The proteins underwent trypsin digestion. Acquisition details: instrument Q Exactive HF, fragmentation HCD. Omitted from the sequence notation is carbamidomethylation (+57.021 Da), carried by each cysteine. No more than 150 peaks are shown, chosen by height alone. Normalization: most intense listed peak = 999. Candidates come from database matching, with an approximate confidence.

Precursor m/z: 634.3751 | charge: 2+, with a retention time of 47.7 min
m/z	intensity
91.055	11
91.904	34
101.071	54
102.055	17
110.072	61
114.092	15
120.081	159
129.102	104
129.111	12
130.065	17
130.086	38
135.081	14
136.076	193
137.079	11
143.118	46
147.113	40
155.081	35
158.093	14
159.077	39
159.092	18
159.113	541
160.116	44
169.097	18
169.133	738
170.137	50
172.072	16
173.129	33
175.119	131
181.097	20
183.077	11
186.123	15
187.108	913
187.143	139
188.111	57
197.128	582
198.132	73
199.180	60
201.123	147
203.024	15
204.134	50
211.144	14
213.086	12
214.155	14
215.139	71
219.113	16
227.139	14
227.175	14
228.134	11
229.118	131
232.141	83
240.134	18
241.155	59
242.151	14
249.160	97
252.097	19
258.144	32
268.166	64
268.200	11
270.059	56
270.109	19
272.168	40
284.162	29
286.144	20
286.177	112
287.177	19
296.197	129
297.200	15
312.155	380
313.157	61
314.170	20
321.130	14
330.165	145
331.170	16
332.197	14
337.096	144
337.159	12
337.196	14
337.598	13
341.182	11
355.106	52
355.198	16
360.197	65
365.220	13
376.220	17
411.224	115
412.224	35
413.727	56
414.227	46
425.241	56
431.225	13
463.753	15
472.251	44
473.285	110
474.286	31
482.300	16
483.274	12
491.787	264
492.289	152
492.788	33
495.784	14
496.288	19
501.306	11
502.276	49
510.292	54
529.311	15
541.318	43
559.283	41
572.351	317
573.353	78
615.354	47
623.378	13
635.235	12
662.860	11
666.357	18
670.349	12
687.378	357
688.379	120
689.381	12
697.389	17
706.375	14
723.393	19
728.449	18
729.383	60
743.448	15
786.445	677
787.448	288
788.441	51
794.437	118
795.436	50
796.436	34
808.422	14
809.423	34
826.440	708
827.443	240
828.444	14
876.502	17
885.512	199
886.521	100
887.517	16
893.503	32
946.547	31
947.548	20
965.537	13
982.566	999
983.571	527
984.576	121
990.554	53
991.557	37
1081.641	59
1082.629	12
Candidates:
1. SVVPVVDVLQGR (0.99)
Formula: C56H98N16O17
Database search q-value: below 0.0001
Measured neutral mass: 1266.736 Da
Stretches of unproven order: S1-V2
Peak labels: 175.119 y1 | 232.141 y2 | 360.197 y3 | 473.285 y4 | 572.351 y5 | 687.378 y6 | 786.445 y7 | 885.512 y8 | 982.566 y9 | 491.787 y9++ | 1081.641 y10 | 541.318 y10++ | 187.108 b2 | 286.177 b3 | 482.300 b5 | 158.093 y1-NH3 | 670.349 y6-NH3 | 965.537 y9-NH3 | 483.274 y9-NH3++ | 169.097 b2-H2O | 268.166 b3-H2O | 365.220 b4-H2O | 159.113 a2 | 169.133 internal VP-CO | 197.128 internal VP | 214.155 internal LQ-CO | 242.151 internal LQ | 296.197 internal VVP | 314.170 internal VVD | 411.224 internal PVVD | 510.292 internal PVVDV | 623.378 internal PVVDVL | 101.071 imm. Q | 160.116 a2 13C | 170.137 internal VP-CO 13C | 188.111 b2 13C | 198.132 internal VP 13C | 287.177 b3 13C | 297.200 internal VVP 13C | 412.224 internal PVVD 13C | 474.286 y4 13C | 492.289 y9++ 13C | 492.788 y9++ 13C2 | 573.353 y5 13C | 688.379 y6 13C | 689.381 y6 13C2 | 787.448 y7 13C | 886.521 y8 13C | 887.517 y8 13C2 | 983.571 y9 13C | 984.576 y9 13C2